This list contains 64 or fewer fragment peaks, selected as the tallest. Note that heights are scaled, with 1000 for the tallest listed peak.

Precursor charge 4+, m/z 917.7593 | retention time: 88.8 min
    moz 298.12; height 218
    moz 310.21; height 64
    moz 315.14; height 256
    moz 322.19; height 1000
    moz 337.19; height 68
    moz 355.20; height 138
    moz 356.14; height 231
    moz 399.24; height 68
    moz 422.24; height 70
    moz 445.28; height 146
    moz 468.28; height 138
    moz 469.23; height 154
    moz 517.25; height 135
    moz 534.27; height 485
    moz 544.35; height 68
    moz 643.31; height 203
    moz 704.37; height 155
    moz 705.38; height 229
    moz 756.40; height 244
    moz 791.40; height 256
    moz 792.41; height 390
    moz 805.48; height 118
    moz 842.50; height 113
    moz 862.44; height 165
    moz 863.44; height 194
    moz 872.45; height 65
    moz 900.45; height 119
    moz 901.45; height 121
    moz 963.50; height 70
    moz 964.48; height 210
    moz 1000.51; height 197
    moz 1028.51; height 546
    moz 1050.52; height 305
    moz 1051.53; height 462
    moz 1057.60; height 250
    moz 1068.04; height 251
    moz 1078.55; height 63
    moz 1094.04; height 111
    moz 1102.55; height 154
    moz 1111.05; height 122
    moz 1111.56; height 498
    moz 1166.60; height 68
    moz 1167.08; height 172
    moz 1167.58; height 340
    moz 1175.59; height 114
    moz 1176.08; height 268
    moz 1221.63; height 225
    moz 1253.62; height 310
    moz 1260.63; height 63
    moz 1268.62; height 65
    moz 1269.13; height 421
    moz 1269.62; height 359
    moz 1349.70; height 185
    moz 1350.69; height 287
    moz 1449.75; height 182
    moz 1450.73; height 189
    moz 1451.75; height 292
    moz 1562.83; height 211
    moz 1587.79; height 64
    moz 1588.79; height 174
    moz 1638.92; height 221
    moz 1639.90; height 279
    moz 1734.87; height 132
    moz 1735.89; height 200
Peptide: (+57.02)-DRGSGLLGSQPQPVIPASVIPEELISQAQVVLQGK [0.30]; D(+57.02)RGSGLLGSQPQPVIPASVIPEELISQAQVVLQGK [0.05]; something unlisted [0.65]
The doubt is over which residue is modified.
Fragment assignments (first sequence):
310.21	internal PVI
355.20	internal PASV
356.14	internal PEE
422.24	internal PQPV
445.28	y4
468.28	internal PASVI
469.23	internal IPEE
544.35	y5
643.31	b6
756.40	b7
842.50	y8
872.45	a9
900.45	b9
901.45	b9 13C
1028.51	b10
1057.60	y10
1253.62	b12
1350.69	b13
1449.75	b14
1562.83	b15
1638.92	y15

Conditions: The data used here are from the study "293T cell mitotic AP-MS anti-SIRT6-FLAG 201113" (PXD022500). Species: Homo sapiens. Sample details: strain: HEK293T; material: cells; treatment: paclitaxel (mitotic arrest); time: mitosis; medium: DMEM with 10% fetal bovine serum; extract: anti-FLAG immunoprecipitation, in-gel digest. Digestion was done with trypsin. Setup: Q Exactive HF, HCD.